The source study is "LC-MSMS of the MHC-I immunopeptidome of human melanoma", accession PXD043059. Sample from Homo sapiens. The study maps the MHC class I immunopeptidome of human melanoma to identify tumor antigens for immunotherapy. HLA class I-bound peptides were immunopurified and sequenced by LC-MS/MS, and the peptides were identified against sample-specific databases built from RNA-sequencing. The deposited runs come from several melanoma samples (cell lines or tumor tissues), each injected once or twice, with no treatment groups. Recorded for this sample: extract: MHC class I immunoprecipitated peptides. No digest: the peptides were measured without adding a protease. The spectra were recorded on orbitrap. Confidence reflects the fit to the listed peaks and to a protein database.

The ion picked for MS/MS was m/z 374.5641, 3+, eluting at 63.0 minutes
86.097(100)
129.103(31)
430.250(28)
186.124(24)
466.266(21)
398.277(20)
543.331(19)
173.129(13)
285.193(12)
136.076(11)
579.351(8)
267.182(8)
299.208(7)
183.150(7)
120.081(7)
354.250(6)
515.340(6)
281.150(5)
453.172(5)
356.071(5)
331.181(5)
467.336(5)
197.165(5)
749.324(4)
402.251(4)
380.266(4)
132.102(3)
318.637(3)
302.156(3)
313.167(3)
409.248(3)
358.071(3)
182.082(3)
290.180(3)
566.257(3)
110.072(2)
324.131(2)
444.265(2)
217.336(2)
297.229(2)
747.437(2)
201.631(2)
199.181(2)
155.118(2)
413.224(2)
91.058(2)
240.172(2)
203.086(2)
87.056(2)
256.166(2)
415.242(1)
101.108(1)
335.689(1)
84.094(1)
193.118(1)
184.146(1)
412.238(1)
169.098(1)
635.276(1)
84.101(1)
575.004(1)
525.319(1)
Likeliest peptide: KMAVLLGKVY
Confidence: confident, 99%
Competing matches: -
PTMs: none; Chemical formula: C53H92N12O12S; Share of listed intensity explained: 67%; Bond coverage: 7 of 9; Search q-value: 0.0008; Taxon: Homo sapiens; Precursor neutral mass: 1120.670 Da; Order not fixed by the main ion series: K1-A3
Peak labels: [(182.082, "y1"), (281.150, "y2"), (409.248, "y3"), (466.266, "y4"), (579.351, "y5"), (290.180, "y5^2"), (331.181, "b3"), (430.250, "b4"), (543.331, "b5"), (313.167, "b3-H2O"), (412.238, "b4-H2O"), (413.224, "b4-NH3"), (525.319, "b5-H2O"), (101.108, "a1"), (402.251, "a4"), (515.340, "a5"), (186.124, "GK internal"), (203.086, "MA internal"), (285.193, "GKV internal"), (299.208, "LGK internal"), (302.156, "MAV internal"), (398.277, "LGKV internal"), (415.242, "MAVL internal"), (86.097, "imm L/I"), (136.076, "imm Y")]